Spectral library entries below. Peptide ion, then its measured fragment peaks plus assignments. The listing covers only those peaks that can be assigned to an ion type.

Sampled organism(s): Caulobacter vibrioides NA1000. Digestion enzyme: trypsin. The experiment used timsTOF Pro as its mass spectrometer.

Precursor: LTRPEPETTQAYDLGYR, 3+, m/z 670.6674
328.149 6 PET internal
371.240 11 b3+
395.204 24 y3+
484.238 8 y8-H2O++
508.286 33 y4+
513.265 7 b9++
543.764 8 y9++
577.295 15 b10++
597.335 36 b5+
623.313 62 y5+
786.377 100 y6+
795.435 9 a7+
823.431 50 b7+
857.414 76 y7+
906.467 18 b8-H2O+
924.476 49 b8+
967.462 13 y8-H2O+
968.449 8 y8-NH3+
985.473 41 y8+
1007.513 54 b9-H2O+
1025.526 31 b9+
1086.524 10 y9+
1135.572 24 b10-H2O+
1153.585 27 b10+
1206.605 11 b11-H2O+
1224.621 39 b11+
1413.666 6 y12+
ID confidence: 99%